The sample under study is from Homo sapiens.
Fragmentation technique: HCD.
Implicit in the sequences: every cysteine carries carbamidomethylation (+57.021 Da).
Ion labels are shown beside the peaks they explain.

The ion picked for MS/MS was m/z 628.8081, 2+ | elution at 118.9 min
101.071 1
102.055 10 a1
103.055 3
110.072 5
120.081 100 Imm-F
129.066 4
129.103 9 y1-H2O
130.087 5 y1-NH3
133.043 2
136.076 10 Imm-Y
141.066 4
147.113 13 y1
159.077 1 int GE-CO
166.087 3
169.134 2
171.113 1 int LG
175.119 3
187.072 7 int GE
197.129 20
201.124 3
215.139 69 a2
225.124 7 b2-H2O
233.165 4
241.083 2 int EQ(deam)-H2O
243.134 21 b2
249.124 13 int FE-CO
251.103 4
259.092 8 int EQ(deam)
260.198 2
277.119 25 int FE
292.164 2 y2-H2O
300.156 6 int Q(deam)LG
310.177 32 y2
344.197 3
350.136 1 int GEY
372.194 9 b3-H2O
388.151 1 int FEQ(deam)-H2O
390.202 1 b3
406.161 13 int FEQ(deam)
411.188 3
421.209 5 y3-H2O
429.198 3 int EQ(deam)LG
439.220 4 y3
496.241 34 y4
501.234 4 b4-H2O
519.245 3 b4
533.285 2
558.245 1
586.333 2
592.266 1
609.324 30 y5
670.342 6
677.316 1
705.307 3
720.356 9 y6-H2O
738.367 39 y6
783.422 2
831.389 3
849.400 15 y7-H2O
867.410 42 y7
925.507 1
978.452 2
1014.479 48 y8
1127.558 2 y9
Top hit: ELFEQ(deam)LGEYK
ID confidence: 0.99
Also possible: nothing close
Modifications: deamidation on Q5
Elemental formula: C58H85N11O20
Calculated mass: 1255.5972 Da
Precursor error: +3.5 ppm
Explained intensity: 87%
Protein: Albumin (ALB, P02768)
Position in protein: 417-426
Species: Homo sapiens
Measured neutral mass: 1255.602 Da
Likely interfering peptide: FHVNLLCGEEQGSDAALHFNPR, charge 4, m/z 628.55; its peaks: y1 175.119; y4 533.285; y5 670.342; y6 783.422; y8 925.507